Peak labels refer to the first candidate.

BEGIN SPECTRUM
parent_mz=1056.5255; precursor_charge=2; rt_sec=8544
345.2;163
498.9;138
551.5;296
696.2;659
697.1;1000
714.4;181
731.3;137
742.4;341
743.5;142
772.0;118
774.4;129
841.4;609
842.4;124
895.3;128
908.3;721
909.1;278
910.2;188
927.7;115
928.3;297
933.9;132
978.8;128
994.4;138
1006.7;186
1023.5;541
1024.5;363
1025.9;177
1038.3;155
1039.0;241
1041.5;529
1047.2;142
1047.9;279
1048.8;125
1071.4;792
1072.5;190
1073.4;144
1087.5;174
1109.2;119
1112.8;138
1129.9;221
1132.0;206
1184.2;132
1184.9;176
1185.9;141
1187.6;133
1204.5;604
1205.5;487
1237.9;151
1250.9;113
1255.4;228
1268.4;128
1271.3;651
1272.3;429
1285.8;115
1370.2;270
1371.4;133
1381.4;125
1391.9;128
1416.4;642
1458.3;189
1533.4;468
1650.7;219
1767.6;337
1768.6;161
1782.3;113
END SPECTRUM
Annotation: y6 (696.2), y8 (908.3), y9 (1071.4), y11 (1271.3), y13 (1533.4), y15 (1767.6), b1 (345.2), b4 (742.4), b5 (841.4), b6 (928.3), b7 (1041.5), b8 (1204.5), b10 (1416.4), b12 (1650.7), b7-H2O (1023.5), precursor-H2O²⁺ (1047.2), b4 isotope (743.5), b5 isotope (842.4), y8 isotope (909.1), b7-H2O isotope (1024.5), y9 isotope (1072.5), b8 isotope (1205.5), y11 isotope (1272.3), y15 isotope (1768.6)
Matches: {"(tmt)-DSFYVSLYPDFSSLSR": "99%"}
Theoretical neutral mass: 2111.0414 Da
Mass error: -2.4 ppm
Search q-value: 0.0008
Measured neutral mass: 2111.036 Da
Residues the ladder does not order: S2-F3, P9-D10, F11-S12, S13-R16

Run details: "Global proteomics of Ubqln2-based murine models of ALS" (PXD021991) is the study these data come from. The study covers Homo sapiens and Mus musculus. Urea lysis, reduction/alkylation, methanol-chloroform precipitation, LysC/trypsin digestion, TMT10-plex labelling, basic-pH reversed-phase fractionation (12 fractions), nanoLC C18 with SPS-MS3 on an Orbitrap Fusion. Conditions of this sample: material: hippocampus; tmt channels: Ubqln2 knockout and wild type littermates mixed; method: TMT10-plex SPS-MS3, Orbitrap Fusion; fraction: 1. Digestion enzyme: trypsin. Peptides were fragmented with CID. The fragment scans are low resolution (about ±0.5 m/z).